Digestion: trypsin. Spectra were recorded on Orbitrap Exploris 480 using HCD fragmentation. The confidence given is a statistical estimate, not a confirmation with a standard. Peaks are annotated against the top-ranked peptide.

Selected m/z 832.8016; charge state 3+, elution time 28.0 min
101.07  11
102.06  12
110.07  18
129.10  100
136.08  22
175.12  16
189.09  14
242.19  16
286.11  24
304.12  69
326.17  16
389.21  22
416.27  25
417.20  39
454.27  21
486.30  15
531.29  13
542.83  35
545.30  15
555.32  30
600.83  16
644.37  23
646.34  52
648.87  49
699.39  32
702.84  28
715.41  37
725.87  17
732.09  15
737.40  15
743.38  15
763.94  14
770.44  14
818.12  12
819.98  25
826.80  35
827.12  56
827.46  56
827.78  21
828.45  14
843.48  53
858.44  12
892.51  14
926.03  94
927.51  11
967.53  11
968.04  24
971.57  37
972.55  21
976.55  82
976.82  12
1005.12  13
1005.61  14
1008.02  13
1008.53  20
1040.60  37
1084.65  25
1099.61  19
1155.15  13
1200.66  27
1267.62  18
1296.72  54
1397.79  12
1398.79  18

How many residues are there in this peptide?
23 residues in total.

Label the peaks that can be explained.
101.07,immonium Q
175.12,y1
189.09,b2
242.19,internal LK
286.11,b3-H2O
304.12,b3
389.21,a4
416.27,y4
417.20,b4
454.27,internal PDLK
531.29,y5
542.83,y10++
545.30,b5
555.32,internal PDLKT
600.83,b11++
644.37,y6
646.34,b6
648.87,y12++
699.39,y13++
715.41,y7
819.98,y15++
826.80,precursor-H2O+++
827.12,precursor-NH3+++
827.46,b15++
843.48,y8
858.44,b8
926.03,y17++
967.53,y18-H2O++
968.04,y18-NH3++
971.57,y9
976.55,y18++
1040.60,y19++
1084.65,y10
1099.61,b10
1200.66,b11
1296.72,y12
1397.79,y13
1398.79,y13 isotope

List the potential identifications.
#1 STDLKTPDLKTPDLKQALDLAGR [high, 99%]

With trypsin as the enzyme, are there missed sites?
3 left uncut: after K5, K10 and K15.

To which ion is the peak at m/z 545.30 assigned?
m/z 545.30 is due to b5, that is, the first 5 residues (STDLK), charge 1+.

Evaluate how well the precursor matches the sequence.
Theoretical m/z 832.7938; mass error +9.4 ppm.

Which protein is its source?
bis(5'-nucleosyl)-tetraphosphatase (symmetrical) (DEACI_0017, A0A8S0Y1B5), residues 30 to 52.